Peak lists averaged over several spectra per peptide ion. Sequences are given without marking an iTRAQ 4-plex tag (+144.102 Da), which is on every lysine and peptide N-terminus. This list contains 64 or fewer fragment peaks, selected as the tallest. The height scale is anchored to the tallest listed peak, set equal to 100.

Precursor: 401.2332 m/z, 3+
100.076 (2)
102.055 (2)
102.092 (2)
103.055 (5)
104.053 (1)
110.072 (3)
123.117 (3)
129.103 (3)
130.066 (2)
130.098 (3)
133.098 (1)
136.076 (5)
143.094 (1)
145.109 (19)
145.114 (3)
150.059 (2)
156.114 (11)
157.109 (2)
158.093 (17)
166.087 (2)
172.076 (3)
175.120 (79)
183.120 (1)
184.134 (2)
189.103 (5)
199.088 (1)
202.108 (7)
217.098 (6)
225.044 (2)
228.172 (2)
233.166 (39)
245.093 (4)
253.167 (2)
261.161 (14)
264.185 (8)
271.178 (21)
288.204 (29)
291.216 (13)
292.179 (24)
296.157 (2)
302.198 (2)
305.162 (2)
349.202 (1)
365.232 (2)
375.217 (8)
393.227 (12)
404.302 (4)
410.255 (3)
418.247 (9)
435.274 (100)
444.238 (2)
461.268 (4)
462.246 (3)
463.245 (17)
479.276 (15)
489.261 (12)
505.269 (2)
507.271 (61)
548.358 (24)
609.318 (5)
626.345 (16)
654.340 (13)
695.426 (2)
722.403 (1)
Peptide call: FTNFLFLR
Probability: 0.99
Formula: C57[13C]3H88N13[15N]O12 | Monoisotopic mass: 1200.6777 Da | Matched intensity: 78%
Annotated peaks: 175.120: y1, 288.204: y2, 435.274: y3, 548.358: y4, 695.426: y5, 292.179: b1, 393.227: b2, 507.271: b3, 654.340: b4, 157.109: y1-H2O, 158.093: y1-NH3, 271.178: y2-NH3, 418.247: y3-NH3, 375.217: b2-H2O, 489.261: b3-H2O, 264.185: a1, 365.232: a2, 479.276: a3, 626.345: a4, 233.166: internal-FL-CO, 261.161: internal-FL, 145.109: cleaved tag

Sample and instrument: The sample originates from Plasmodium falciparum. Peptide fragmentation: HCD.